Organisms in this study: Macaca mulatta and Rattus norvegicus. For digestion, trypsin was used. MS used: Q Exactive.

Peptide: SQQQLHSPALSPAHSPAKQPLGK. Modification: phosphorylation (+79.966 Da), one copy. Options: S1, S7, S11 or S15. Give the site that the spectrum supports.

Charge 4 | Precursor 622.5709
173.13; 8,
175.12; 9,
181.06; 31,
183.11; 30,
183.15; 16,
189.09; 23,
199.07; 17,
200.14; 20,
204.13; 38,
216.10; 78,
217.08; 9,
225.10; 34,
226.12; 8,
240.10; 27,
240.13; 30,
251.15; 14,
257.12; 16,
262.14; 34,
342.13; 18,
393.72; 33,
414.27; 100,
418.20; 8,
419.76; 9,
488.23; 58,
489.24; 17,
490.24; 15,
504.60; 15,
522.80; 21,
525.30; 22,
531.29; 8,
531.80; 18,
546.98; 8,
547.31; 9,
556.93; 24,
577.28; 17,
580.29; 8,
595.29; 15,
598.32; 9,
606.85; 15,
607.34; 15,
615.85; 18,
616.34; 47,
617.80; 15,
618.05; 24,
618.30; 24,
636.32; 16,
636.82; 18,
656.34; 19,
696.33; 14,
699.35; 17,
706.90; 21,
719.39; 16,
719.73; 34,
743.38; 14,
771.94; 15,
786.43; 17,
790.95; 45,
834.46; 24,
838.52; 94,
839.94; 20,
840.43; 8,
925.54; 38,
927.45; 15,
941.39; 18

b9++ at 489.24, y13++ at 699.35 and y16++ at 839.94 will fit S11 but will not fit S7. Looking at y10++ at 531.80, y12++ at 615.85 and y9 at 925.54, the match is with S11, not with S15. The ion evidence from b2 at 216.10, y13++ at 699.35 and y16++ at 839.94 matches a modified S11 and not a modification on S1. The modification resides on S11; written in full, SQQQLHSPALS[Phospho]PAHSPAKQPLGK.

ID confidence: high, 95%
Marked peaks: [(199.07, "b2-NH3"), (200.14, "int. AK"), (204.13, "y2"), (216.10, "b2"), (225.10, "int. HS"), (226.12, "int. QP"), (251.15, "int. LH"), (257.12, "int. QQ"), (414.27, "y4"), (419.76, "y8++"), (489.24, "b9++"), (490.24, "int. PAHSP"), (522.80, "y10-H2O++"), (525.30, "y5-NH3"), (531.80, "y10++"), (580.29, "b11-H3PO4++"), (606.85, "y12-H2O++"), (607.34, "y12-NH3++"), (615.85, "y12++"), (699.35, "y13++"), (706.90, "y14-H3PO4++"), (790.95, "y16-H3PO4++"), (834.46, "y17-H3PO4++"), (838.52, "y8"), (839.94, "y16++"), (925.54, "y9")]